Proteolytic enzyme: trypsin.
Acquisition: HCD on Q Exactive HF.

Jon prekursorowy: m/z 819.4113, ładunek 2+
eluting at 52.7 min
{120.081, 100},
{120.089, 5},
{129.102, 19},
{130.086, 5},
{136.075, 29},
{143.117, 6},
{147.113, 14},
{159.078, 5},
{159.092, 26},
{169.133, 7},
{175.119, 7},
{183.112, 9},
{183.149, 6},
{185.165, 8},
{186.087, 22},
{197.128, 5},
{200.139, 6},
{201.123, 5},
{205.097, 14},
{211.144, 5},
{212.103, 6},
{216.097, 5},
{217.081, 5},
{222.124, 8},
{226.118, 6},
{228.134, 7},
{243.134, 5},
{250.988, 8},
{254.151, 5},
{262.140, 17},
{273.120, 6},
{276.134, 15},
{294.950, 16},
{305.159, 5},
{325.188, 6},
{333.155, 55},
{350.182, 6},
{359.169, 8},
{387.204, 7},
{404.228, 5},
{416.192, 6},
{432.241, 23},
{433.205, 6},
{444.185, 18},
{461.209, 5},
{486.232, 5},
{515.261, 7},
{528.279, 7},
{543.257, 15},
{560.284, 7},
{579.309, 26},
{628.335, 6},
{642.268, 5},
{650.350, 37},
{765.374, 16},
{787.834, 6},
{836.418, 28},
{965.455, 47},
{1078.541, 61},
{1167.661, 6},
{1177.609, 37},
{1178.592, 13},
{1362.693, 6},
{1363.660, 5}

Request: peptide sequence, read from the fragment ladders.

The precursor appears at m/z 819.4113 with charge 2+; its neutral mass is 1636.808 Da.

For the y series, read from the C-terminus and start from water plus a proton (19.018):
y1 147.113: +128.095 = K
y2 262.140: +115.027 = D
y4 432.241: +170.101 = tentatively A + V, or G + L/I, order unknown
y5 579.309: +147.068 = F
y6 650.350: +71.041 = A
y7 765.374: +115.024 = D
y8 836.418: +71.044 = A
y9 965.455: +129.037 = E
y10 1078.541: +113.086 = L/I
y11 1177.609: +99.068 = V
y13 1362.693: +185.084 = tentatively A + N, or G + Q, order unknown
What is left from the last y ion to MH+: 275.12 = tentatively F + Q, or K + M(+15.99), order unknown

b ladder from the N-terminus, baseline proton = 1.007:
b 276.134: +275.127 = tentatively F + Q, or K + M(+15.99), order unknown
b 333.155: +57.021 = G
b 461.209: +128.054 = Q
b 560.284: +99.075 = V

The steps fix (275.127 Da)GQVLEADAF(170.101 Da)DK, where a mass stands for residues that they leave open. I and L are not distinguished.

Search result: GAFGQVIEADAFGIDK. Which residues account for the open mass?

275.127: GAF, 275.127 by calculation
170.101: GI, 170.106 by calculation
Peptide mass: 1636.810 Da (calculated).

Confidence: near certain
Interpreted peaks: 120.081 is Imm-F | 129.102 is y1-H2O | 130.086 is y1-NH3 | 147.113 is y1 | 186.087 is int(GQ) | 200.139 is int(QV-CO) | 205.097 is int(FG) | 228.134 is int(QV) | 243.134 is int(IE) | 262.140 is y2 | 276.134 is b3 | 305.159 is a4 | 333.155 is b4 | 432.241 is y4 | 433.205 is int(FGID) | 444.185 is b5-NH3 | 461.209 is b5 | 543.257 is b6-NH3 | 560.284 is b6 | 579.309 is y5 | 650.350 is y6 | 765.374 is y7 | 836.418 is y8 | 965.455 is y9 | 1078.541 is y10 | 1177.609 is y11 | 1362.693 is y13